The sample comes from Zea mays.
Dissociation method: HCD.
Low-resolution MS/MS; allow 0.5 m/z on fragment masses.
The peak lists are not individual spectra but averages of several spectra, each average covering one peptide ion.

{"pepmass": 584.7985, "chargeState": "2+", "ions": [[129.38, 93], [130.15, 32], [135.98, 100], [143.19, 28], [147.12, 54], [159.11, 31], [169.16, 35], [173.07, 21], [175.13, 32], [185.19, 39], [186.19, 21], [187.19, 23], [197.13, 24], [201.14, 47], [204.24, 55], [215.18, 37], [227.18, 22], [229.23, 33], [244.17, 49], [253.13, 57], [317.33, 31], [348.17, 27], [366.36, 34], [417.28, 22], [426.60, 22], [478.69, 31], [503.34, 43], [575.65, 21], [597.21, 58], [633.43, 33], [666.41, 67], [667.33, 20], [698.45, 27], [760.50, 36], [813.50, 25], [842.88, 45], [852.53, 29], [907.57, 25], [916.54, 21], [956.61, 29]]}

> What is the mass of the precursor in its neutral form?
Applying (m/z − 1.00728) × 2 yields 1167.582 Da.

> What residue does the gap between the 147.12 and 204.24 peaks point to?
Subtraction gives 57.12, which matches the residue mass of glycine (G) (57.02).

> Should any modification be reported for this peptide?
Nope.

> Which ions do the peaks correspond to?
147.12: y1 +K, 204.24: y2 +G, 317.33: y3 +L, 666.41: y5 +YW, 916.54: y7 +IH, 253.13: b2 +HD, 366.36: b3 +I, 852.53: b6 +HYW, 187.19: y2-NH3, 348.17: b3-H2O, 503.34: y4 or b4, 575.65: precursor-H2O^2, 135.98: Y immonium, 159.11: W immonium, 667.33: y5 13C

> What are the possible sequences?
HDIHYWLGK
Certainty: 99%

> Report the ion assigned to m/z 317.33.
The peak at m/z 317.33 comes from y3, that is, the last 3 residues (LGK), charge 1+.